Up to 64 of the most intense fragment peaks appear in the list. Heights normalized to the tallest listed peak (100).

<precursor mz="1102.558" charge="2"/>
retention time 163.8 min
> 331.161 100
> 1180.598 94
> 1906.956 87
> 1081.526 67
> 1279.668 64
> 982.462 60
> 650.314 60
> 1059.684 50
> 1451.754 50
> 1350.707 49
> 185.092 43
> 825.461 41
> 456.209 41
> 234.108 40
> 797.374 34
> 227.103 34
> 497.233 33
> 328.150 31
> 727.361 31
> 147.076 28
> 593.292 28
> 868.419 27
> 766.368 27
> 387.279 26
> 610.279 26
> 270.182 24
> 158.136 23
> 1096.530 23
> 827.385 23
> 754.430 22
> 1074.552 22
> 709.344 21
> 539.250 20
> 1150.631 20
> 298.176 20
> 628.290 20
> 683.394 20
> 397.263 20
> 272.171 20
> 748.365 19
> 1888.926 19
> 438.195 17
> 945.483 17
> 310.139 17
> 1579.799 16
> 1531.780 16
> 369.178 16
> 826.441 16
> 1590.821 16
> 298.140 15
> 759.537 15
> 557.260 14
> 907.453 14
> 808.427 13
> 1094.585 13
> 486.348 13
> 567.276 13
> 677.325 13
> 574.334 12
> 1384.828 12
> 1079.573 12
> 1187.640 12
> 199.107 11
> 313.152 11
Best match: (ac)-AAIPETQTAVVVNAFGPDYAK
Confidence: 90%
Mods: acetylation on the N-terminus | Elemental formula: C100H154N24O32 | Calculated mass: 2203.1161 Da | Intensity explained: 56% | Backbone bonds with an ion: 13 of 20 | Protein's organism: Chlamydomonas reinhardtii
Annotation:
m/z 331.16: int(TQT)
m/z 1180.60: y11
m/z 1906.96: y18
m/z 1081.53: y10
m/z 1279.67: y12
m/z 982.46: y9
m/z 650.31: y6
m/z 1451.75: y14
m/z 1350.71: y13
m/z 185.09: b2
m/z 456.21: int(PETQ)
m/z 797.37: y7
m/z 227.10: int(PE)
m/z 328.15: int(PET)
m/z 593.29: y5
m/z 868.42: y8
m/z 270.18: a3
m/z 298.18: b3
m/z 628.29: int(PETQTA)
m/z 310.14: int(PET-18)
m/z 1579.80: y15
m/z 557.26: int(PETQT)
m/z 907.45: b9-18
m/z 199.11: int(PE-28)
m/z 313.15: int(TQT-18)

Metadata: The sample derives from Chlamydomonas reinhardtii. The protease here was trypsin. The mass spectrometer was Q Exactive HF.